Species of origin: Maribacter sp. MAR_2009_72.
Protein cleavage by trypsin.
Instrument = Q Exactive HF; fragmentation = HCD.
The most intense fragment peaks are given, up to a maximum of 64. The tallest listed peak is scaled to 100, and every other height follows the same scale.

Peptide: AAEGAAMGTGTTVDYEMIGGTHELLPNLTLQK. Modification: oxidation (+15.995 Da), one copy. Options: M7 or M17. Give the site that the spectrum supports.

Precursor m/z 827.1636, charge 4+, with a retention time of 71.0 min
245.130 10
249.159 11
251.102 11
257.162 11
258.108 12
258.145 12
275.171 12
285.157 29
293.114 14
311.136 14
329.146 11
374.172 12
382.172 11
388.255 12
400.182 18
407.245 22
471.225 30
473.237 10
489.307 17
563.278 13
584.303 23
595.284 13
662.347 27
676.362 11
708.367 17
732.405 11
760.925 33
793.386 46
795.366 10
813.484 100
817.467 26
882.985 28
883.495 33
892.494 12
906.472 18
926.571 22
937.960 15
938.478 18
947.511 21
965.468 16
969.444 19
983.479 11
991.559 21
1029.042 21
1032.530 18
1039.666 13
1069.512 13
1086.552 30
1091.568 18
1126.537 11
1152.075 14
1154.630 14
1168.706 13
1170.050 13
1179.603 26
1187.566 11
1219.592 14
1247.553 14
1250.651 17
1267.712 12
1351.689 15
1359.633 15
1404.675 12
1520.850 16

There is a fit between y16^2 at 882.985, y17^2 at 947.511 and y19^2 at 1086.552 and M7, and none between y16^2 at 882.985, y17^2 at 947.511 and y19^2 at 1086.552 and M17. With the modification at M7, the peptide reads AAEGAAM[Oxidation]GTGTTVDYEMIGGTHELLPNLTLQK.

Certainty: 0.90
Assigned peaks: y2 (275.17); y3 (388.26); y4 (489.31); y7 (813.48); y7^2 (407.25); y8 (926.57); y10 (1168.71); y14 (1520.85); y14^2 (760.93); y15^2 (817.47); y16^2 (882.99); y17^2 (947.51); y18^2 (1029.04); y19^2 (1086.55); b4 (329.15); b5 (400.18); b6 (471.23); y2-H2O (257.16); y2-NH3 (258.15); b4-H2O (311.14); b5-H2O (382.17); internal MI (245.13); internal AEG (258.11); internal YE (293.11); internal EMI (374.17)
Looks chimeric with: TSITAFENLLSTAER, charge 2, m/z 826.93; its peaks: y5 (563.28); y6 (676.36); y9 (1032.53); y10 (1179.60); y12 (1351.69)